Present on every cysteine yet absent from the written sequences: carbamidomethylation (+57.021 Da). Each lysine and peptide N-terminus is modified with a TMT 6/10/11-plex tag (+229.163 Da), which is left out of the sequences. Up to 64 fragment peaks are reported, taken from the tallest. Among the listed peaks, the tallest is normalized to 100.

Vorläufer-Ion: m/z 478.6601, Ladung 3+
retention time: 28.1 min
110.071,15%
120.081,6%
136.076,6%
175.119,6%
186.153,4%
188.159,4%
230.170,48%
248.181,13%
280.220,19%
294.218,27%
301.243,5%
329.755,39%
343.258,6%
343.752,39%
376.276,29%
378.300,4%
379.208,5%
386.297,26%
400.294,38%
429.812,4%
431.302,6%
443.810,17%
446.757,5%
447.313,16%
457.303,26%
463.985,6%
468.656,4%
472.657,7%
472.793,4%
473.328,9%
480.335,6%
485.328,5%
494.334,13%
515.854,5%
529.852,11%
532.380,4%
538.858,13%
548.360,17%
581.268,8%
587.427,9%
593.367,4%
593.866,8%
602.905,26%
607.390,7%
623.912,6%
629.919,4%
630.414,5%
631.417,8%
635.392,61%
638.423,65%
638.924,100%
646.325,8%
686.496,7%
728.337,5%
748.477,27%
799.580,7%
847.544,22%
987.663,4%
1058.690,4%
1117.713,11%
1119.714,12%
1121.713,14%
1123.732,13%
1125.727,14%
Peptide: KVISTAK
Estimated confidence: very strong, 99%
Modified residues: only the fixed ones
Formula: C57[13C]12H123N12[15N]3O16
Monoisotopic mass: 1432.9586 Da
Error: -0.1 ppm
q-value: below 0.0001
Species: Felis catus
Order taken from the database: none
Fragment matches:
110.071,15% n/a
120.081,6% n/a
136.076,6% n/a
175.119,6% n/a
186.153,4% n/a
188.159,4% n/a
230.170,48% intact tag
248.181,13% n/a
280.220,19% n/a
294.218,27% b1++
301.243,5% n/a
329.755,39% n/a
343.258,6% n/a
343.752,39% b2++
376.276,29% y1
378.300,4% n/a
379.208,5% n/a
386.297,26% n/a
400.294,38% b3++
429.812,4% n/a
431.302,6% n/a
443.810,17% b4++
446.757,5% n/a
447.313,16% y2
457.303,26% n/a
463.985,6% n/a
468.656,4% n/a
472.657,7% p-H2O+++
472.793,4% n/a
473.328,9% n/a
480.335,6% n/a
485.328,5% b5-H2O++
494.334,13% b5++
515.854,5% n/a
529.852,11% b6++
532.380,4% n/a
538.858,13% n/a
548.360,17% y3
581.268,8% n/a
587.427,9% b1
593.367,4% n/a
593.866,8% n/a
602.905,26% n/a
607.390,7% n/a
623.912,6% n/a
629.919,4% n/a
630.414,5% n/a
631.417,8% n/a
635.392,61% y4
638.423,65% n/a
638.924,100% n/a
646.325,8% n/a
686.496,7% b2
728.337,5% n/a
748.477,27% y5
799.580,7% b3
847.544,22% y6
987.663,4% b5
1058.690,4% b6
1117.713,11% n/a
1119.714,12% n/a
1121.713,14% n/a
1123.732,13% n/a
1125.727,14% n/a

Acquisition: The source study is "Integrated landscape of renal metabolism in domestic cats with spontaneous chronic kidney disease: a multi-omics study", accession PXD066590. The sample derives from Felis catus. Conditions of this sample: material: kidney cortex. Digestion protease: trypsin. The measurements were made on Orbitrap Fusion Lumos.